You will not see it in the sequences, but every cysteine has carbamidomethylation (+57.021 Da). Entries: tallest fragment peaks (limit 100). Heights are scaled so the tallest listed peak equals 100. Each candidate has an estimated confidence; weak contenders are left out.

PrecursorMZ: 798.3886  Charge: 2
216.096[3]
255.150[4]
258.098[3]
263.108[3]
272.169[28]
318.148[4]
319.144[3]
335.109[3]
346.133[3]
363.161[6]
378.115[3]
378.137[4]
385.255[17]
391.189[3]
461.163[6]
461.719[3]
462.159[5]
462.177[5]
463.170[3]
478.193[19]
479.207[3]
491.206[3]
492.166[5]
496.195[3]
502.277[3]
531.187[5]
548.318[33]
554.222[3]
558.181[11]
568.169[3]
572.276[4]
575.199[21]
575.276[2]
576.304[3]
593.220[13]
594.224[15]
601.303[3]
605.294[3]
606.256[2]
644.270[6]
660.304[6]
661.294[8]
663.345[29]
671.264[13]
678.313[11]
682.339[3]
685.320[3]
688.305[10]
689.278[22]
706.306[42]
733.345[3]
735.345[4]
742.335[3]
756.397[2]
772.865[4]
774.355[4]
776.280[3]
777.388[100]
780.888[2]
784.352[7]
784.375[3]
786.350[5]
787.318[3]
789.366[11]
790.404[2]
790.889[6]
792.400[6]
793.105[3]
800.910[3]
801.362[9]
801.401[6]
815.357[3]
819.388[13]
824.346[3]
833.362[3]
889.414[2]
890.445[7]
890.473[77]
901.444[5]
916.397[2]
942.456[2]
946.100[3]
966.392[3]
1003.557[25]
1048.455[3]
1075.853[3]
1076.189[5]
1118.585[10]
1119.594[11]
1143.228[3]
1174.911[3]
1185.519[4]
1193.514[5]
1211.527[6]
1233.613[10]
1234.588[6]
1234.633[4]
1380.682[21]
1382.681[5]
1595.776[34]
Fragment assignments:
777.388	y6
890.473	y7
706.306	b6
1595.776	parent
548.318	y4
663.345	y5
272.169	y2
1003.557	y8
689.278	b6-NH3
1380.682	y11
478.193	b4
385.255	y3
593.220	b5
819.388	b7
1119.594	y9 isotope
678.313	a6
1118.585	y9
1233.613	y10
363.161	b3
1211.527	b10
461.163	b4-NH3
1193.514	b10-H2O
502.277	y8(2+)
682.339	y11-NH3(2+)
216.096	b2
1048.455	b9
916.397	b8-NH3
Candidate: TNFDDLINDYIPR (near certain, 99%)
Mods: none; Formula: C71H106N18O24; Calculated mass: 1594.7627 Da; Error: -0.1 ppm; Matched intensity: 62%; Protein match: NTE family protein (SAMN05444388_10988, A0A1M5S1J3); Measured neutral mass: 1594.763 Da

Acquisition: The sample under study is from Flavobacterium johnsoniae. Recorded for this sample: medium: CYE medium. Enzyme used for proteolysis: trypsin. Data were collected on timsTOF Pro.